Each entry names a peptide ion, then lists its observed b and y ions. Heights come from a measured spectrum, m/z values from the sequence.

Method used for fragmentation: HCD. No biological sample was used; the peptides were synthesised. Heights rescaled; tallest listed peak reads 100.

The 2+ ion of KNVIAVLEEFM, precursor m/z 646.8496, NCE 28
150.058 51 y1
297.127 100 y2
369.747 4 b7^2
426.169 12 y3
434.269 13 b8^2
455.298 23 b4
498.790 14 b9^2
526.335 21 b5
555.212 8 y4
572.324 8 b10^2
625.403 61 b6
668.296 20 y5
738.487 32 b7
767.364 9 y6
838.401 10 y7
867.530 31 b8
996.572 90 b9
1143.641 23 b10

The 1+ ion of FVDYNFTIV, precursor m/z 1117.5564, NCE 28
231.170 10 y2
247.144 28 b2
362.171 100 b3
479.286 8 y4
525.234 20 b4
639.277 71 b5
786.346 83 b6
887.393 46 b7
1000.477 15 b8

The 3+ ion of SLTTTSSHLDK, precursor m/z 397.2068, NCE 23
147.113 8 y1
201.123 46 b2
256.645 2 y4^2
262.140 8 y2
300.161 1 y5^2
302.171 5 b3
343.677 3 y6^2
375.224 7 y3
394.201 23 y7^2
444.725 34 y8^2
464.740 13 b9^2
495.249 100 y9^2
512.283 5 y4
522.254 2 b10^2
551.791 2 y10^2
599.315 9 y5
686.347 26 y6
787.394 60 y7
888.442 6 y8
989.490 1 y9

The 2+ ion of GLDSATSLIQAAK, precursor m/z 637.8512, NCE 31
147.113 50 y1
171.113 51 b2
218.150 13 y2
286.140 67 b3
289.187 8 y3
373.172 11 b4
417.246 20 y4
444.209 12 b5
495.285 100 y10^2
530.330 18 y5
552.798 23 y11^2
730.446 38 y7
831.493 68 y8
902.531 26 y9
989.563 89 y10
1104.589 31 y11

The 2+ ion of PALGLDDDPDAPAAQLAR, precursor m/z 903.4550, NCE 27
169.097 33 b2
175.119 8 y1
246.156 7 y2
282.181 24 b3
339.203 28 b4
359.240 9 y3
452.287 19 b5
487.299 8 y4
505.275 3 y10^2
558.336 5 y5
562.788 1 y11^2
567.314 23 b6
629.373 3 y6
682.341 19 b7
726.426 49 y7
734.357 1 y14^2
762.868 3 y15^2
797.368 43 b8
819.410 20 y16^2
854.929 3 y17^2
912.490 5 y9
1009.543 100 y10
1080.484 9 b11
1124.569 20 y11
1239.596 17 y12
1248.574 1 b13
1319.611 1 b14
1354.623 25 y13
1447.670 1 b15
1467.707 6 y14
1524.729 18 y15
1560.754 1 b16
1631.791 1 b17
1637.813 2 y16

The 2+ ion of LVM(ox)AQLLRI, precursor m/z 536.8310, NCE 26
132.102 26 y1
213.160 38 b2
288.203 14 y2
360.195 11 b3
401.287 11 y3
430.755 39 y7^2
471.284 16 b8^2
514.371 21 y4
642.430 14 y5
713.467 40 y6
860.502 100 y7

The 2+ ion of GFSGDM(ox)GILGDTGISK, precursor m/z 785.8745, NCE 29
147.113 6 y1
205.097 14 b2
234.145 32 y2
292.129 7 b3
347.229 4 y3
349.151 1 b4
404.250 13 y4
505.298 32 y5
554.289 4 y11^2
611.213 4 b6
611.803 2 y12^2
620.325 10 y6
640.314 2 y13^2
668.234 4 b7
677.346 80 y7
683.830 12 y14^2
757.364 2 y15^2
781.319 8 b8
790.430 100 y8
894.403 3 b9
903.515 13 y9
951.424 1 b10
960.536 44 y10
1066.451 1 b11
1107.571 12 y11
1167.499 1 b12
1222.598 5 y12
1224.520 1 b13
1279.620 10 y13
1337.604 1 b14
1366.652 8 y14
1424.636 1 b15

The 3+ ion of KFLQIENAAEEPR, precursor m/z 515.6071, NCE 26
136.589 1 y2^2
175.119 3 y1
259.160 3 b4^2
265.632 1 y4^2
272.172 39 y2
276.171 2 b2
301.151 8 y5^2
315.702 1 b5^2
336.669 3 y6^2
380.224 6 b6^2
389.255 8 b3
393.691 2 y7^2
401.214 26 y3
437.245 8 b7^2
458.212 1 y8^2
472.764 24 b8^2
508.282 1 b9^2
514.754 1 y9^2
517.313 23 b4
530.257 100 y4
601.294 86 y5
630.397 32 b5
672.331 23 y6
759.440 18 b6
786.374 35 y7
873.483 26 b7
915.417 5 y8
944.520 20 b8
1015.557 3 b9

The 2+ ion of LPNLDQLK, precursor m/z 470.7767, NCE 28
147.113 6 y1
211.144 7 b2
260.197 1 y2
325.187 2 b3
388.255 3 y3
414.235 100 y7^2
503.282 4 y4
553.298 2 b5
616.366 6 y5
681.357 2 b6
730.409 19 y6
827.462 16 y7